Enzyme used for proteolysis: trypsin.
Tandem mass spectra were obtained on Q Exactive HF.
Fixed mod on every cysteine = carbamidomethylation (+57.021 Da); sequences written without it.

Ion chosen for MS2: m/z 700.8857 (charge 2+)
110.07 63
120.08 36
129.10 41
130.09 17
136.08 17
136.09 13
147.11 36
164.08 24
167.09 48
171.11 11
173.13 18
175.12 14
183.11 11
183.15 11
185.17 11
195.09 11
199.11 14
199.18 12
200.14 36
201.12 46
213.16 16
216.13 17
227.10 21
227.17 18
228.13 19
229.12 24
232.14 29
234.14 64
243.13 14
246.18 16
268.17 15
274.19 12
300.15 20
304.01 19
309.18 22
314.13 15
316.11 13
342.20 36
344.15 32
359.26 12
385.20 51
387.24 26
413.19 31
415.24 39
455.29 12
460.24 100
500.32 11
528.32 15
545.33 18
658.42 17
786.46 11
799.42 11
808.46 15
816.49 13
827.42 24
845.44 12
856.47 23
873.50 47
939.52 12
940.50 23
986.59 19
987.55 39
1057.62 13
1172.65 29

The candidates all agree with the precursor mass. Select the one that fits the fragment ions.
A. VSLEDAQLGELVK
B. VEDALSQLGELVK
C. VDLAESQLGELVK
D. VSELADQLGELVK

Option B.

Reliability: firm, 99%
Ion assignments: y1-H2O 129.10, y1-NH3 130.09, y1 147.11, a2 201.12, b2 229.12, y2 246.18, DAL internal 300.15, EDA internal 316.11, ELV internal 342.20, b3 344.15, y3 359.26, y5 545.33, y6 658.42, y7 786.46, y8-NH3 856.47, y8 873.50, y9 986.59, y10 1057.62, y11 1172.65